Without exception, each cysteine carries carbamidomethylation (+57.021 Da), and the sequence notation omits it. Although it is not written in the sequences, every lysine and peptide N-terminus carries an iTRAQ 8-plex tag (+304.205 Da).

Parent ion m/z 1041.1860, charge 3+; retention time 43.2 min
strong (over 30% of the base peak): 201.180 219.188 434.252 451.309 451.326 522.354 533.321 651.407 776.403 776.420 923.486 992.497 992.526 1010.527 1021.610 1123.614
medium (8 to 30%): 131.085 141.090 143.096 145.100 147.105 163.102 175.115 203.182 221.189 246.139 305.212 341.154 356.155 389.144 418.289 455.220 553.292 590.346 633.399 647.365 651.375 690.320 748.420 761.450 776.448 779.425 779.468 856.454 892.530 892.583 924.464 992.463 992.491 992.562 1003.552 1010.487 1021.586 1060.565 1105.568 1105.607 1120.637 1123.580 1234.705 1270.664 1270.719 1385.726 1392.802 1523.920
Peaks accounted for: y1 +K 451.326; y2 +A 522.354; y3 +E 651.407; y4 +Q 779.468; y5 +L 892.530; y6 +E 1021.586; y7 +V 1120.637; y8 +N 1234.705; b1 +E 434.252; b2 +V 533.321; b3 +G 590.346; b4 +G 647.365; b5 +E 776.403; b6 +F 923.486; b7 +S 1010.527; b8 +I 1123.580; b9 +F 1270.664; y3-H2O 633.399; y4-H2O 761.450; b7-H2O 992.497; b8-H2O 1105.568; a5 748.420; intact tag 305.212
Top hit: EVGGEFSIFDGSVTGTNVELQEAK
Confidence: firm, 99%
Molecular formula: C123[13C]14H217N33[15N]2O47
Calculated mass: 3120.6076 Da
Neutral mass: 3120.536 Da

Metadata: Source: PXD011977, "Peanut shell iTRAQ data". The sample derives from Arachis hypogaea. Conditions of this sample: run type: fraction series; material: shell; extract: high-pH reversed-phase peptide fraction; itraq channels: mixed treatment conditions. Protein cleavage by trypsin. Mass spectrometer: TripleTOF 5600.